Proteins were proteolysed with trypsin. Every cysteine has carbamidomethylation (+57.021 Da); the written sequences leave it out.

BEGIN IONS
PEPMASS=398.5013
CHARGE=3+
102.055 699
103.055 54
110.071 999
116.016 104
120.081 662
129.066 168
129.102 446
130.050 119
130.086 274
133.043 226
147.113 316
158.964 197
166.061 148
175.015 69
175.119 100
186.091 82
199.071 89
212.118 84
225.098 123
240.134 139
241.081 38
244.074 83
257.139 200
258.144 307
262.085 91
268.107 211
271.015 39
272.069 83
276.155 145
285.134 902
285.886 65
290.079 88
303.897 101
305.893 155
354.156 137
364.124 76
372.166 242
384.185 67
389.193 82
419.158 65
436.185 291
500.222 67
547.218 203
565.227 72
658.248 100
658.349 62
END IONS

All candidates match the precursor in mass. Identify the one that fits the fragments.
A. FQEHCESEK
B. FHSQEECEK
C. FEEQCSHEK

B
Ion types: b and y; matched: 2 for A, 7 for B and 2 for C.

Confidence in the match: 99%
Ion assignments: 102.055 (E immonium), 110.071 (H immonium), 120.081 (F immonium), 129.102 (y1-H2O), 130.086 (y1-NH3), 133.043 (C(cam) immonium), 147.113 (y1), 225.098 (HS internal), 257.139 (a2), 258.144 (y2-H2O), 262.085 (EC-CO internal), 272.069 (EC-H2O internal), 276.155 (y2), 285.134 (b2), 290.079 (EC internal), 354.156 (b3-H2O), 372.166 (b3), 419.158 (y3-NH3), 436.185 (y3), 500.222 (b4), 547.218 (y4-H2O), 565.227 (y4)